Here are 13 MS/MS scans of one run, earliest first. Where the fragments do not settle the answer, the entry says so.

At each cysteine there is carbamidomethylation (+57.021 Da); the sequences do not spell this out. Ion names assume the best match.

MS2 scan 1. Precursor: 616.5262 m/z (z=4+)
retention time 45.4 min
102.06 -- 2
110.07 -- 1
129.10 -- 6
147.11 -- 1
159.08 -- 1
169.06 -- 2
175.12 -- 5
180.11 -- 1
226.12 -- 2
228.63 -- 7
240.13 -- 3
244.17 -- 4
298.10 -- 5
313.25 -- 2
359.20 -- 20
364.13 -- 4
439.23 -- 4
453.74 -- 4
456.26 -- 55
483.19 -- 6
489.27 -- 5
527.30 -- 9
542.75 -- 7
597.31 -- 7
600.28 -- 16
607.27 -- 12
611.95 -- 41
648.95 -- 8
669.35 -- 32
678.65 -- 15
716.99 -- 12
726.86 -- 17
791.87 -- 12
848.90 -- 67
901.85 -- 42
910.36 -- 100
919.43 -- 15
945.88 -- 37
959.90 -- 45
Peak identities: y1 +R 175.12, y3 +PS 359.20, y3++ 180.11, y4 +P 456.26, y4++ 228.63, y5 +A 527.30, y14++ 669.35, y15++ +D 726.86, y17++ +DE 848.90, y18+++ +H 611.95, y20+++ +AE 678.65, y4-NH3 439.23, b2-H2O 169.06, b3-H2O 298.10, b5-H2O 483.19, b18-H2O++ 910.36, b19-H2O++ 959.90, a1 102.06, a2 159.08, int(PAG) 226.12, Imm-H 110.07
Proposed sequence: EGENAEHDEDDASRPAGGVAPPSR (fairly high, 90%)
Protein match: ADA2-A transcriptional co-activator SAGA component (BN1205_037130, B6KSV8); Order not shown by the fragments: E1-N4, A5-E6, D8-E9, D11-V19, P22-S23

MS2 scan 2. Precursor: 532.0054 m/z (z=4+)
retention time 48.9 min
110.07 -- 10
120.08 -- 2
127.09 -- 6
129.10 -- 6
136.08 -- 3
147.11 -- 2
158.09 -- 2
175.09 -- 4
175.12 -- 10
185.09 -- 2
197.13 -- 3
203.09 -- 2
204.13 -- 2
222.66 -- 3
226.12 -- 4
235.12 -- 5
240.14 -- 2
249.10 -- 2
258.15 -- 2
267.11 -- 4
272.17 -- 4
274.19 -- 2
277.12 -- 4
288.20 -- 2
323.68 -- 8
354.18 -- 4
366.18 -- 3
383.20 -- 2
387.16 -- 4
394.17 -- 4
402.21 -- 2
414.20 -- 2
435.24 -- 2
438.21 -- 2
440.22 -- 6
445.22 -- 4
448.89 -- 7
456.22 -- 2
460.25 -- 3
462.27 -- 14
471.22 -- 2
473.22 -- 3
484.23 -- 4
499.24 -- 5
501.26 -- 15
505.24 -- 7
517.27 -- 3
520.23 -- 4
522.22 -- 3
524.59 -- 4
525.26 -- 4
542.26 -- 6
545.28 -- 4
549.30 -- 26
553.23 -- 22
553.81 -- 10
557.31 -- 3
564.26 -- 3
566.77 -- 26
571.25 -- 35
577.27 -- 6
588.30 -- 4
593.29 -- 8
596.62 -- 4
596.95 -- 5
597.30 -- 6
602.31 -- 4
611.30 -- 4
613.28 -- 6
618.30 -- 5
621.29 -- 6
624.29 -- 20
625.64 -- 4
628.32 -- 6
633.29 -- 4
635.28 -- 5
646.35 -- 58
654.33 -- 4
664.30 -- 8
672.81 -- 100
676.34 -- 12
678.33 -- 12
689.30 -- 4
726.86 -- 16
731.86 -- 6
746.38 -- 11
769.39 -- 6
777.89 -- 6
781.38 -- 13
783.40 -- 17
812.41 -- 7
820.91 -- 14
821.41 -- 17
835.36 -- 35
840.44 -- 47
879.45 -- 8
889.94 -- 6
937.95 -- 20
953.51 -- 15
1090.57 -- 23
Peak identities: y1 +R 175.12, y5 517.27, y10++ 566.77, y11++ +D 624.29, y12++ +P 672.81, y14++ +PL 777.89, y15++ +S 821.41, b3 +DRD 387.16, b5 +PS 571.25, b7 +PL 781.38, y1-NH3 158.09, y12-NH3++ 664.30, b5-H2O 553.23, b5-H2O++ 277.12, int(RDPS) 456.22
Proposed sequence: DRDPSPLPDSQDREAAAER (fairly high, 90%)
Protein match: Uncharacterized protein (BN1205_099630, A0A125YH13); Order not shown by the fragments: D1-D3, P6-L7, S10-E14, A15-E18

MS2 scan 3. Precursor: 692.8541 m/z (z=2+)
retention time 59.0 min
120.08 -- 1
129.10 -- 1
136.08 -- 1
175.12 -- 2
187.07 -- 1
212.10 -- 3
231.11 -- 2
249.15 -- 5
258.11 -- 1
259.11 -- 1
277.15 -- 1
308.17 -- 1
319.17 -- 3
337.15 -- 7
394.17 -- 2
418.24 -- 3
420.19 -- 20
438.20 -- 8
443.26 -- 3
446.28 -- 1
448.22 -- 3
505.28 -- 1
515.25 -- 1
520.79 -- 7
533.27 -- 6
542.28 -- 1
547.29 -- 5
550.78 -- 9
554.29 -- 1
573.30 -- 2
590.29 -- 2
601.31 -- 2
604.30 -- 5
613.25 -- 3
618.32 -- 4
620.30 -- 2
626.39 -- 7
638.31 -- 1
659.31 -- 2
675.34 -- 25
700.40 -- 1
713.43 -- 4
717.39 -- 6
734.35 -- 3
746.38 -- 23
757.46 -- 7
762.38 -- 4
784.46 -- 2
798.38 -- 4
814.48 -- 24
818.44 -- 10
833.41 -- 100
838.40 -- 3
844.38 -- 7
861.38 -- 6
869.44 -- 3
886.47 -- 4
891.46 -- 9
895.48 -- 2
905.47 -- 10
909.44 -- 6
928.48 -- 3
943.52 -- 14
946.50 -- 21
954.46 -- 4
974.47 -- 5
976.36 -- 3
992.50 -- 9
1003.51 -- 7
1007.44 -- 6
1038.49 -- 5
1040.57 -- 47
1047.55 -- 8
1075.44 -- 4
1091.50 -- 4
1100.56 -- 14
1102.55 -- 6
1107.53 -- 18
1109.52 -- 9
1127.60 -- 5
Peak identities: y1 +R 175.12, y4 +ISA 446.28, y7 +PTI 757.46, y8 +G 814.48, y9 +E 943.52, y10 +P 1040.57, y10++ 520.79, y11 +S 1127.60, b2 +GE 187.07, b3 +A 258.11
Proposed sequence: GEASPEGPTIISAR (fairly high, 90%)
Protein match: GDP-L-fucose synthase (TGRH88_025840, A0A7J6K9L1); Order not shown by the fragments: G1-E2, P8-I10, I11-A13

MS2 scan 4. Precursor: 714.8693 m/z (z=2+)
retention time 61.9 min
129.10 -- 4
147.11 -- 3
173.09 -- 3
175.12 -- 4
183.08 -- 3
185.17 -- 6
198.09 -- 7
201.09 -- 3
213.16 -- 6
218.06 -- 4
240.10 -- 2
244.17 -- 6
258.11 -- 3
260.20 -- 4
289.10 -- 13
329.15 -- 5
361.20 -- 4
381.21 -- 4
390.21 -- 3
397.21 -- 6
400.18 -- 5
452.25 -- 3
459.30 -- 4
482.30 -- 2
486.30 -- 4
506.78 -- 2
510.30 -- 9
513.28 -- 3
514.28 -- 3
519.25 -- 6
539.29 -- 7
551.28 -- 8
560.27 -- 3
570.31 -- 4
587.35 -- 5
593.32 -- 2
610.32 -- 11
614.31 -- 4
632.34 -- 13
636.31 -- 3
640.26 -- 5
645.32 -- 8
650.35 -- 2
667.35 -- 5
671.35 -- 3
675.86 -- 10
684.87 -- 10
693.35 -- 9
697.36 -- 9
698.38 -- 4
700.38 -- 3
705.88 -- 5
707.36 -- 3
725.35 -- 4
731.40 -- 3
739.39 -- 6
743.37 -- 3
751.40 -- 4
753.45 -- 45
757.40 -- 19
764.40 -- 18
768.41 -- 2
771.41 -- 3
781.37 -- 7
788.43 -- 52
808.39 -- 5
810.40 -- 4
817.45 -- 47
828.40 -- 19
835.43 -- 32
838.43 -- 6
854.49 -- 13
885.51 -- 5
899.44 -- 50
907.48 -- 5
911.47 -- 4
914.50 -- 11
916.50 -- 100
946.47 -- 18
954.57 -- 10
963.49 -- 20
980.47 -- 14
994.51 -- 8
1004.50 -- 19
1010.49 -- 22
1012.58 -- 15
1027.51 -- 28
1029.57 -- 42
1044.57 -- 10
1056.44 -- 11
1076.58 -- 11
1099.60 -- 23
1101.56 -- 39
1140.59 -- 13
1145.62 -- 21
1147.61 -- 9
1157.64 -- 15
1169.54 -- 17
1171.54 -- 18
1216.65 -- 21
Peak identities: y1 +K 147.11, y2 +P 244.17, y4 +EL 486.30, y7 +PAV 753.45, y8 +T 854.49, y10 +GT 1012.58, y10++ 506.78, y11 +S 1099.60, y13++ +AE 650.35, b2 +EA 201.09, y1-H2O 129.10, b2-H2O 183.08, a2 173.09
Proposed sequence: EAESGTTPAVELPK (fairly high, 90%)
Protein match: SRS36B (BN1205_085460, A0A0F7V5S9); Order not shown by the fragments: G5-T6, P8-V10, E11-L12
Probable second peptide in the scan: VLATQVTEQAQLK (2+), giving b2 213.16, y2 260.20, y4 459.30, y5 587.35, y7 817.45, y9 1044.57, y10 1145.62, y11 1216.65

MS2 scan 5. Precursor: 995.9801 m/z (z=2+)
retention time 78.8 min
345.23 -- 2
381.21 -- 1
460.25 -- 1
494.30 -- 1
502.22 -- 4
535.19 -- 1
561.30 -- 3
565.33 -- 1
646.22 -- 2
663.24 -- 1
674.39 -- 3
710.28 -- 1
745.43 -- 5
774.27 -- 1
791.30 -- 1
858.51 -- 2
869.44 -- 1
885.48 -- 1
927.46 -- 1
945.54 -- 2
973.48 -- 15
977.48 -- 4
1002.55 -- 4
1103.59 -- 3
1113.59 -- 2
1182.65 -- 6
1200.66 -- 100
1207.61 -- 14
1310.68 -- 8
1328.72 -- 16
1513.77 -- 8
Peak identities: y3 +AVR 345.23, y4 +D 460.25, y5 +T 561.30, y6 +L 674.39, y7 +A 745.43, y8 +L 858.51, y9 +S 945.54, y10 +G 1002.55, y11 +T 1103.59, y12 +P 1200.66, y13 +Q 1328.72, y15 +GQ 1513.77, b5 535.19, b6 +Q 663.24, b7 +Q 791.30, y12-H2O 1182.65, b6-NH3 646.22, b7-NH3 774.27
Proposed sequence: SM[+15.9949]ENGQQPTGSLALTDAVR (high, 99%)
Order not shown by the fragments: S1-N4, A17-R19

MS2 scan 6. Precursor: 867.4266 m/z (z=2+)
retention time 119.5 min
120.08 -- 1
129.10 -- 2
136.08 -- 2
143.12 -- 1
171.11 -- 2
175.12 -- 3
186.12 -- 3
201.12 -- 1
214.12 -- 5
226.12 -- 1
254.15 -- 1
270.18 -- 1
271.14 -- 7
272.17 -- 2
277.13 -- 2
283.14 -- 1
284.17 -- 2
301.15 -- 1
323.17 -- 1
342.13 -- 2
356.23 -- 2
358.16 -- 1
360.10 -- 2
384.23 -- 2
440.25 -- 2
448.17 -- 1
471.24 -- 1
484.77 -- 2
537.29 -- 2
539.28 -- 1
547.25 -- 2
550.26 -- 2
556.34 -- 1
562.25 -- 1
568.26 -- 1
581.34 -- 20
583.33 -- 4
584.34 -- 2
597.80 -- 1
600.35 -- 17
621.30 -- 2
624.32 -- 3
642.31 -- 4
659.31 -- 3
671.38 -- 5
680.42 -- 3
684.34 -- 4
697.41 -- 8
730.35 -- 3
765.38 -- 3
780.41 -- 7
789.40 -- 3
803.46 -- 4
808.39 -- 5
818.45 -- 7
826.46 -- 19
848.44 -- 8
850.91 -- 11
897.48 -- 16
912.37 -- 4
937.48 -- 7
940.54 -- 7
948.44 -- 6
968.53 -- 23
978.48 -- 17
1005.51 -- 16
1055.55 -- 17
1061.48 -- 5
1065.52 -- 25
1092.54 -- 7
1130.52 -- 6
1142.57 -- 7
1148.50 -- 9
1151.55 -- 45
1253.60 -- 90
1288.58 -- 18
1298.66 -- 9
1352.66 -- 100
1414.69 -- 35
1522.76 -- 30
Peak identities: b3 +RQW 471.24, b4 +L 584.34, b5 +L 697.41, b6 +E 826.46, b7 +A 897.48, b8 +A 968.53, b8++ 484.77, b9 +S 1055.55, b10 +S 1142.57, y4-H2O 301.15, b12-NH3++ 642.31
Proposed sequence: RQWLLEAASSSADVGSG (fairly high, 90%)
Protein match: N-acetyltransferase B complex (NatB) non catalytic subunit (BN1205_045650, V4ZCZ1); Order not shown by the fragments: R1-W3, S11-G17

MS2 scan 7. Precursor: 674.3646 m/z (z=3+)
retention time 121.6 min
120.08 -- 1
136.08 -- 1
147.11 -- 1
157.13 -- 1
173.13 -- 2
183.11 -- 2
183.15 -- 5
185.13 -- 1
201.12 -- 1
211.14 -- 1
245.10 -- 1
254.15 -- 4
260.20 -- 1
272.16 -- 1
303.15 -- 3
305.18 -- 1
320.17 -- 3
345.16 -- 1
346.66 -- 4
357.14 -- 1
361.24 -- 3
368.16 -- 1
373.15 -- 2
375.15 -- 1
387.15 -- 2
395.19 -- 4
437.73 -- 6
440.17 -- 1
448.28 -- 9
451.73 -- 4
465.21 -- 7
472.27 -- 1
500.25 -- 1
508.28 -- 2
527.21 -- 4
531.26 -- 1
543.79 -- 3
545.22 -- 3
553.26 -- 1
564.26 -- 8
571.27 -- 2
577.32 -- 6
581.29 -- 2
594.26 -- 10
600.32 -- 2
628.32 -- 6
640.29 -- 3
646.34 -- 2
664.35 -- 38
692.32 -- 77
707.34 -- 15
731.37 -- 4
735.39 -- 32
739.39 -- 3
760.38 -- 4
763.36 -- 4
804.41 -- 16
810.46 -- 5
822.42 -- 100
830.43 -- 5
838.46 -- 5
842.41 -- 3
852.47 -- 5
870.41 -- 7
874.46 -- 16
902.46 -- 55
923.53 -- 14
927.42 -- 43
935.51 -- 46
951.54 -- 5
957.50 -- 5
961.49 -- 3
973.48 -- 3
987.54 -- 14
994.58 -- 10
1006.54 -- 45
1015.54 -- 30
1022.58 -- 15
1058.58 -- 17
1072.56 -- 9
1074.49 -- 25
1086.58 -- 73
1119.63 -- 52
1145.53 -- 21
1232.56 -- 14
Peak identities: y1 +K 147.11, y2 +I 260.20, y3 +T 361.24, y4 +S 448.28, y5 +E 577.32, y7 +AS 735.39, y8 +S 822.42, y9 +L 935.51, y10 +A 1006.54, y11 +L 1119.63, b2 +YR 320.17, b4 +PM[+15.9949] 564.26, b5 +Q 692.32, b5++ 346.66, b6++ +P 395.19, b7 +I 902.46, b7++ 451.73, b8 +L 1015.54, b8++ 508.28, b9 +A 1086.58, b9++ 543.79, y6-H2O 646.34, y8-H2O 804.41, b2-NH3 303.15, b7-CH4SO 838.46, b8-CH4SO 951.54, b9-CH4SO 1022.58, a7 874.46, a9 1058.58, int(LA-CO) 157.13, int(LS-CO) 173.13, int(LS-H2O) 183.11, int(PI-CO) 183.15, int(LA) 185.13, int(LS) 201.12, int(PI) 211.14, int(PM[+15.9949]) 245.10, int(ALS-H2O) 254.15, int(ALS) 272.16, int(PM[+15.9949]Q) 373.15, int(SASE) 375.15, Imm-Y 136.08
Proposed sequence: YRPM[+15.9949]QPILALSASESTIK (high, 99%)
Protein match: Pyruvate kinase (BN1205_077720, A0A0F7UWM4); Order not shown by the fragments: Y1-R2, P3-M4, A12-S13

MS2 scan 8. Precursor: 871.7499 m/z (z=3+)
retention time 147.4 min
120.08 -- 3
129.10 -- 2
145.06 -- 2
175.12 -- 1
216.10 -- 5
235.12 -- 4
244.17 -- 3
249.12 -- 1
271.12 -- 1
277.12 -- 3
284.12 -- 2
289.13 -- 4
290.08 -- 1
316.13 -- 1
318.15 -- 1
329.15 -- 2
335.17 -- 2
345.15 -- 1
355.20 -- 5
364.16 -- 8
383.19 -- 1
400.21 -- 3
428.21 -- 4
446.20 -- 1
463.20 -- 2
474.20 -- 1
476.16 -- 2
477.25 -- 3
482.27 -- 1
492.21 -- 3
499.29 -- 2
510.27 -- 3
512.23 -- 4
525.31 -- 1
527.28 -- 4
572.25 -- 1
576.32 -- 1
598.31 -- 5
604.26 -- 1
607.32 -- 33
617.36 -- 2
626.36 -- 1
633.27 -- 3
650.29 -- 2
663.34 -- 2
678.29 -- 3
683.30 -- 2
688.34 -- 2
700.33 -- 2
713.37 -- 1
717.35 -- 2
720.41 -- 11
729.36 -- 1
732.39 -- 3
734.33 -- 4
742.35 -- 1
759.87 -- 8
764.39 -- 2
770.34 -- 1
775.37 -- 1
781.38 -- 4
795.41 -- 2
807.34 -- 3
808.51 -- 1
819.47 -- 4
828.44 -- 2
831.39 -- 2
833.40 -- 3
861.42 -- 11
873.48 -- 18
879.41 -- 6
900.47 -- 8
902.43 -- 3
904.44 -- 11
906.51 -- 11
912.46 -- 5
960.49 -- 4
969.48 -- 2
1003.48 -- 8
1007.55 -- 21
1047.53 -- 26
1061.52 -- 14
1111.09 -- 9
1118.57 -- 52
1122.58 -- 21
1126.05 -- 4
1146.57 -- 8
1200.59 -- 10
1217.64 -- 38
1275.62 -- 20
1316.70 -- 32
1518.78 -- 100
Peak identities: y2 +PK 244.17, y4 +HE 510.27, y5 +P 607.32, y6 +L 720.41, y7 +V 819.47, y8 +S 906.51, y9 +T 1007.55, y10 +D 1122.58, y14 1518.78, y18++ 1061.52, y19++ +E 1126.05, b2 +SG 145.06, b3 +A 216.10, b5 +FE 492.21, b6 +W 678.29, b7 +E 807.34, y1-H2O 129.10, y3-H2O 355.20, y11-H2O 1217.64, b5-H2O 474.20, int(PH) 235.12, int(FE-CO) 249.12, int(FE) 277.12, int(PGE) 284.12, int(CK) 289.13, int(EC) 290.08, int(EW) 316.13, int(PHE) 364.16, int(WEC) 476.16, int(LPHE) 477.25, int(PGEID) 512.23, int(WECK) 604.26, Imm-F 120.08
Proposed sequence: SGAFEWECKPGEIDTSVLPHEPK (high, 99%)
Protein match: Aromatic and large neutral amino acid transporter 5-3 (ApiAT5-3, A0A7J6K338); Order not shown by the fragments: S1-G2, C8-K9, P10-I13, H20-E21, P22-K23

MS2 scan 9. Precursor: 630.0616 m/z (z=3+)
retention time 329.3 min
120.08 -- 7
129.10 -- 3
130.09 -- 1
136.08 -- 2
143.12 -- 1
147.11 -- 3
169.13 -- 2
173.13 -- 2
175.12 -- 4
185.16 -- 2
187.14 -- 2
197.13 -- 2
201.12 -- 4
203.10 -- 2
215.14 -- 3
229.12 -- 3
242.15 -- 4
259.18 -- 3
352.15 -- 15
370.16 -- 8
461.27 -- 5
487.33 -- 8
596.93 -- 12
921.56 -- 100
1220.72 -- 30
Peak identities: y1 +K 147.11, y5 487.33, y9 921.56, y9++ 461.27, b2 +LQ 242.15, y1-H2O 129.10, y1-NH3 130.09, int(SL-CO) 173.13, int(TI-CO) 187.14, int(TI-H2O) 197.13, int(SL) 201.12, int(TI) 215.14
Proposed sequence: LQATITLLLPSLHGLLGK (low, 60%)

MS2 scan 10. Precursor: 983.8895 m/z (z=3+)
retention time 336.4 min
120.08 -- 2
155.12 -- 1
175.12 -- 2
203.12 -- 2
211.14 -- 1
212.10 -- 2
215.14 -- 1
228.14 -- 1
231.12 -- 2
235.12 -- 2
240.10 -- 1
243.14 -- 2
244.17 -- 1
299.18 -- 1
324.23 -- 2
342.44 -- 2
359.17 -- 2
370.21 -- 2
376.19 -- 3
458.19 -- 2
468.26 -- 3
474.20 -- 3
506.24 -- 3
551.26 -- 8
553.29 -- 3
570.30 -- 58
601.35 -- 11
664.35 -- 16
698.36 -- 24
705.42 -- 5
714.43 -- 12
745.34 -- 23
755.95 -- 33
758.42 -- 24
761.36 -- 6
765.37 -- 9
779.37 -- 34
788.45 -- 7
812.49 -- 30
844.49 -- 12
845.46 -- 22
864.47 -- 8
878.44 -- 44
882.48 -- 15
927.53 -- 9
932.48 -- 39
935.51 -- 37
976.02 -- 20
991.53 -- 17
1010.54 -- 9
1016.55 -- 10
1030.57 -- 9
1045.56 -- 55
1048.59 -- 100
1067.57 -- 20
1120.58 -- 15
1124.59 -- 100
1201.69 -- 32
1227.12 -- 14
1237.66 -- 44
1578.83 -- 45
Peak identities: y1 +R 175.12, y6 570.30, y7 +Q 698.36, y9 +AL 882.48, y10 +Q 1010.54, y11 +G 1067.57, y12 +G 1124.59, y13 +L 1237.66, y18 1578.83, b2 +HP 235.12, b9 864.47, b10 +A 935.51, b10++ 468.26, b11 +L 1048.59, b11-H2O 1030.57, int(LP) 211.14, int(PGG) 212.10, int(LGG) 228.14, int(LPL) 324.23, int(GQAL) 370.21, Imm-F 120.08
Proposed sequence: HPFALLGGAALPLLGGGGLLGGQALQPGGPSR (fairly high, 90%)
Protein match: GYF domain protein (BN1205_100830, B6K9M4); Order not shown by the fragments: H1-P2, F3-A9, P12-L14, G15-L19, A24-L25, P27-S31

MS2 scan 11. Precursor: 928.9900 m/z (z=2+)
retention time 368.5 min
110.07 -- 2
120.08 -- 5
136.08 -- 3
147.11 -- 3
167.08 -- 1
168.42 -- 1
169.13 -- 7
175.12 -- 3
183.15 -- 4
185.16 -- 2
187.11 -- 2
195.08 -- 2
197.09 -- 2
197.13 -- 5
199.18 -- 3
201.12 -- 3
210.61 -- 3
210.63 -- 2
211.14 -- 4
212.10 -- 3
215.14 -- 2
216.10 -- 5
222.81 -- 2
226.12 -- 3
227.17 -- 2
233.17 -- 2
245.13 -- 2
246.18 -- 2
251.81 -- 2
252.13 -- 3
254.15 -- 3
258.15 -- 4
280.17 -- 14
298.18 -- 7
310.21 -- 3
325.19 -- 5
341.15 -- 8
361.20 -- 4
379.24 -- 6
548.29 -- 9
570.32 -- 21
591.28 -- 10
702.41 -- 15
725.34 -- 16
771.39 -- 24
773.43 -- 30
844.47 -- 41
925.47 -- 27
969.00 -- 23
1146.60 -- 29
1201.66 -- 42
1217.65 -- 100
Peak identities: y1 +K 147.11, y2 +V 246.18, y3 +D 361.20, y7 773.43, y10 +MLE 1146.60, y11 +A 1217.65, b3 +NEP 341.15, a2 216.10, int(PVT-H2O) 280.17, int(PVT) 298.18
Proposed sequence: NEPVTVAMLEDLIADVK (fairly high, 90%)
Protein match: Splicing factor Cactin (CACTIN, B6KG46); Order not shown by the fragments: N1-P3, V4-V6, M8-E10, D11-A14

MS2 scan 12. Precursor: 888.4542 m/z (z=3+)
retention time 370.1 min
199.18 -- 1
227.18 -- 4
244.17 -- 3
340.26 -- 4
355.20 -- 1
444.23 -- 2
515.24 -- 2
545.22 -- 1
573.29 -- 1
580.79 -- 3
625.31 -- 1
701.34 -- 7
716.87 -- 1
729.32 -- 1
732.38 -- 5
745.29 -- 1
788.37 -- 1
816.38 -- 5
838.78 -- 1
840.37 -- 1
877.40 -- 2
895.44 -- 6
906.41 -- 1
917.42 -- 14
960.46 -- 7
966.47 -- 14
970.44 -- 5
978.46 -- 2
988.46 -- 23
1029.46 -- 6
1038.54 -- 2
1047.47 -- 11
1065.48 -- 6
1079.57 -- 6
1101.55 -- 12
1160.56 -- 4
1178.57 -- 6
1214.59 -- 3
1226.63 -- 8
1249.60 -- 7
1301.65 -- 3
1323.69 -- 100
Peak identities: y2 +PK 244.17, y5 +EAE 573.29, y7 +GA 701.34, y8 +D 816.38, y9 +T 917.42, y10 +A 988.46, y11 +L 1101.55, y13 +SL 1301.65, b10 877.40, b11 +T 978.46, b12 +S 1065.48, b13 +L 1178.57, b14 +A 1249.60, y3-H2O 355.20, y10-H2O 970.44, b12-H2O 1047.47, b13-H2O 1160.56
Proposed sequence: AGASGFSADLTSLALSLLATDGAEAEPK (fairly high, 90%)
Protein match: N-acetyltransferase B complex (NatB) non catalytic subunit (BN1205_045650, V4ZCZ1); Order not shown by the fragments: A1-L10, S16-L17, G22-A23, E24-E26, P27-K28
Probable second peptide in the scan: LILLPFIAYGGSWLGR (2+), giving b2 227.18, b3 340.26, y7 732.38, y8 895.44, y9 966.47, y10 1079.57, y11 1226.63, y12 1323.69

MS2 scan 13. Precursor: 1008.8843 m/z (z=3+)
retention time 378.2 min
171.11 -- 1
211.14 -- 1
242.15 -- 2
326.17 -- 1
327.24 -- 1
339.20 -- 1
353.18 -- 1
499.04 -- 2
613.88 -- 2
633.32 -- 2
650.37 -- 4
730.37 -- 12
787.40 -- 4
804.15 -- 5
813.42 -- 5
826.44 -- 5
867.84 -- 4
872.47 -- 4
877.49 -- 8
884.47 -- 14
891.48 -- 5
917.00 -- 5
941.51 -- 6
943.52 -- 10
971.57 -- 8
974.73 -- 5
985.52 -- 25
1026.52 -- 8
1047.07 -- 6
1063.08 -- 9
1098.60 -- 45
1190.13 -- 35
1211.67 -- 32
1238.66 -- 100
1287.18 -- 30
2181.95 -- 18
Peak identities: y5 650.37, y6 +Y 813.42, y7 +A 884.47, y8 +T 985.52, y9 +L 1098.60, y10 +L 1211.67, y21++ 1190.13, y22++ +P 1238.66, y23++ +P 1287.18, b2 +LG 171.11, b3 +A 242.15, int(LP) 211.14, int(GALP) 339.20, int(PPSA) 353.18
Proposed sequence: LGALPPPPSAPSPIYAFHLLTAYALQYR (fairly high, 90%)
Order not shown by the fragments: L1-G2, L4-P5, P8-H18, A24-R28

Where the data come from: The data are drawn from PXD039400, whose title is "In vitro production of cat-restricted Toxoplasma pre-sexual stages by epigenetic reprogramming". Species in the dataset: Homo sapiens and Toxoplasma gondii RH. Sample details: strain: RH AP2XII-1 mAID / AP2XI-2 mAID; material: infected human foreskin fibroblast cells; genotype: AP2XII-1 and AP2XI-2 conditional double knockdown (auxin-inducible degron); treatment: indole-3-acetic acid (AP2 depletion); time: 48 h; medium: DMEM with 10% fetal bovine serum. Peptides were generated by digestion with trypsin. Spectra were acquired on Q Exactive HF.